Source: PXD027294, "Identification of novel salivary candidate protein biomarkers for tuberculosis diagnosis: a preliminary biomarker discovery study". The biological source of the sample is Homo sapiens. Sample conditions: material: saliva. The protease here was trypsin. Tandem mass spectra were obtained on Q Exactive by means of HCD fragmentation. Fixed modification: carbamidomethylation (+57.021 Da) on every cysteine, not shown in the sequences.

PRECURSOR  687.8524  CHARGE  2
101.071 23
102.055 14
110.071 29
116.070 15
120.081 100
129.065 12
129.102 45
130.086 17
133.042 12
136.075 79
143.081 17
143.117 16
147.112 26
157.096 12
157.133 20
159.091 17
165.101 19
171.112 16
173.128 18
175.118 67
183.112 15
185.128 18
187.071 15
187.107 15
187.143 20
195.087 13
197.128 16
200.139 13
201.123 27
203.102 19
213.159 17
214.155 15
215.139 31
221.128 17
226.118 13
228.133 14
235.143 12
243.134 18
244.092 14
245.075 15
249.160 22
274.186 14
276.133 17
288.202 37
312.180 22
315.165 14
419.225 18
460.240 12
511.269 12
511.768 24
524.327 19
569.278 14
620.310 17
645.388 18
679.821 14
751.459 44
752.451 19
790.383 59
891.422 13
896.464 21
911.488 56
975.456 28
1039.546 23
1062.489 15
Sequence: STFQCGGILVHR (secure, 99%)
Mods: only the fixed ones; Formula: C59H95N19O17S; Calculated monoisotopic mass: 1373.6874 Da; Mass error: +2.1 ppm; Bonds covered: 6 of 11; Peptide ends: one end was not made by the enzyme; Stretches of unproven order: S1-F3, G6-I8, L9-V10
Assignments: 175.12 (y1); 312.18 (y2); 524.33 (y4); 751.46 (y7); 911.49 (y8); 1039.55 (y9); 511.77 (y9-NH3++); 228.13 (GGI internal); 101.07 (imm(Q)); 110.07 (imm(H)); 120.08 (imm(F)); 133.04 (imm(C(cam)))